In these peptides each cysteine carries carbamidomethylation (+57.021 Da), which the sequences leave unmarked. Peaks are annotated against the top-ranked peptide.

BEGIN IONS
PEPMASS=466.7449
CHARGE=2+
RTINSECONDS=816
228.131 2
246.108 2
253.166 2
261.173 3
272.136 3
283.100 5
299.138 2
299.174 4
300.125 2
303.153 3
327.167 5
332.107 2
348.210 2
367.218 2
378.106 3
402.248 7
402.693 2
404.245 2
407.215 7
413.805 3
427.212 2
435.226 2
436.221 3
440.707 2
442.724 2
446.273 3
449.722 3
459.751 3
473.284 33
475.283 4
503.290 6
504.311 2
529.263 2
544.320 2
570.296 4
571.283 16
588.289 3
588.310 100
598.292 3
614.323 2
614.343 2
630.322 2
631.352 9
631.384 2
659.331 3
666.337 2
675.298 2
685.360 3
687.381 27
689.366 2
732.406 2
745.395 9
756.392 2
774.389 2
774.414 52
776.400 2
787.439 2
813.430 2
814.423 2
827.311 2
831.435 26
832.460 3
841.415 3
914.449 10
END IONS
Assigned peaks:
y3 +LNR: 402.25
y4 +A: 473.28
y5 +D: 588.31
y6 +V: 687.38
y7 +S: 774.41
y8 +G: 831.44
b3 +TGS: 246.11
y2-NH3: 272.14
y5-H2O: 570.30
y5-NH3: 571.28
y8-H2O: 813.43
y8-H2O²⁺: 407.22
b4-H2O: 327.17
int(ALN): 299.17
Match: TGSVDALNR
Reliability: 0.99
PTMs: none
Chemical formula: C37H65N13O15
Calculated mass: 931.4723 Da
Cleavages seen: 6 of 8
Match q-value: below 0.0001
Protein: UbiH, 2-octaprenyl-6-methoxyphenol hydroxylase (ubiH, Q577X2)
Residues: 383-391
Organism: Brucella abortus
Order taken from the database: L7-R9

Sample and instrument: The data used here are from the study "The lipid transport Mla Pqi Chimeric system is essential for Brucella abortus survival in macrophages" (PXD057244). Taxon: Brucella abortus. Experimental condition: material: cell lysate; extract: Strep-tag affinity pull-down of MpcA (MagStrep XT beads). Proteins were digested with trypsin. The measurements were made on timsTOF Pro.